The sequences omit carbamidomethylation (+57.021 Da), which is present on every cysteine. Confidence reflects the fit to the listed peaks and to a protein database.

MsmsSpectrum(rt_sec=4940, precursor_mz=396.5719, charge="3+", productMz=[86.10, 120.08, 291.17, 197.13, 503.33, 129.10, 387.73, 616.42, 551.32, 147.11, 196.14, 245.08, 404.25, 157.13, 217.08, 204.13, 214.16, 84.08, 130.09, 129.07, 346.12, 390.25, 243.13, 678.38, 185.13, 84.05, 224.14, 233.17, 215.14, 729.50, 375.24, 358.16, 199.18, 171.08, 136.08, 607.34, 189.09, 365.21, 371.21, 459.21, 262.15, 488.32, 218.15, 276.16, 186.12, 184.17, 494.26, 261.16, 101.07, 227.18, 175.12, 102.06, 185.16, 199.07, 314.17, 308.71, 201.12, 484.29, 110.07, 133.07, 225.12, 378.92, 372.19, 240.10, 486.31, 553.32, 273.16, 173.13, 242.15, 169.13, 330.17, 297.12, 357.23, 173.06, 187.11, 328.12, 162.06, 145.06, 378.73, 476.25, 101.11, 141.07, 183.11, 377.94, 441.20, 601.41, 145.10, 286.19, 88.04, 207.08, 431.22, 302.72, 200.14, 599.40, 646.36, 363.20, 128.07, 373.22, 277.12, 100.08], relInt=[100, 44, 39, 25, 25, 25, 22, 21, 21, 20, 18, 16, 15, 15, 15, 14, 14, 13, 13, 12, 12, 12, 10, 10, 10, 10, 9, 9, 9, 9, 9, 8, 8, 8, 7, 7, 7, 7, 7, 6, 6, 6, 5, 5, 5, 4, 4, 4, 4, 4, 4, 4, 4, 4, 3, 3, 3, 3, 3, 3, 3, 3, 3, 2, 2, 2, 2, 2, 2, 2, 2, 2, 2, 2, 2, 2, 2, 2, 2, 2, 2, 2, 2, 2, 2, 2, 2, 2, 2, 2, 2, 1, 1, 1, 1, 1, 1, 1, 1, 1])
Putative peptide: TDELIILSRK
Conf.: firm, 99%
Alternatives: n/a
Modified residues: none | Molecular formula: C52H94N14O17 | Precursor error: +1.5 ppm | Observed mass: 1186.694 Da | Order taken from the database: T1-D2, S8-R9
Identified fragments: L/I immonium at 86.10; y4 at 503.33; y1-H2O at 129.10; y5 at 616.42; y1 at 147.11; b2 at 217.08; K-NH3 immonium at 84.08; y1-NH3 at 130.09; b3 at 346.12; y3 at 390.25; E-H2O immonium at 84.05; y6 at 729.50; internal DEL at 358.16; a2 at 189.09; b4 at 459.21; E immonium at 102.06; b2-H2O at 199.07; y5^2 at 308.71; internal LSR at 357.23; b3-H2O at 328.12; K immonium at 101.11; b4-H2O at 441.20; y2-NH3 at 286.19; D immonium at 88.04; y3-NH3 at 373.22

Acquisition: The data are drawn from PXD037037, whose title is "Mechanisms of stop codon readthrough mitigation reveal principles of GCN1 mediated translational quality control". Species listed for the study: Caenorhabditis elegans and Homo sapiens. The digest was prepared with trypsin. The mass spectrometer used was Q Exactive HF, with HCD as the fragmentation method.